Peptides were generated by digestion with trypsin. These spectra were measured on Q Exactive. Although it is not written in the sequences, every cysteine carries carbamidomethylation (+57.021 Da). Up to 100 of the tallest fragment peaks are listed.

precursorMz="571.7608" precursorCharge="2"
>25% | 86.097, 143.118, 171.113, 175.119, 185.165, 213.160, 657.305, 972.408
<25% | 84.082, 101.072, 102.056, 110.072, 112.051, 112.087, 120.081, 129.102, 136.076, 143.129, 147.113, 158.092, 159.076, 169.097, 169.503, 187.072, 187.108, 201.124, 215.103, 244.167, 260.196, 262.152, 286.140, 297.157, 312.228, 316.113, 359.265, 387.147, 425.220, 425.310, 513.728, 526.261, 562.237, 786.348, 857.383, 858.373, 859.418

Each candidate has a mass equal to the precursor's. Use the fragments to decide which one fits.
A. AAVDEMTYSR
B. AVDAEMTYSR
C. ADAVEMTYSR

Which one? B, AVDAEMTYSR.

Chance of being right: 99%
Annotated peaks:
ion	m/z
E immonium	102.056
R-17 immonium	112.087
Y immonium	136.076
a_2	143.118
y_1-17	158.092
int(DA-28)	159.076
b_2	171.113
y_1	175.119
int(DA)	187.072
int(VD-28)	187.108
int(VD)	215.103
y_2	262.152
b_3	286.140
int(DAE)	316.113
y_3	425.220
y_4	526.261
y_5	657.305
y_6	786.348
y_7	857.383
y_8	972.408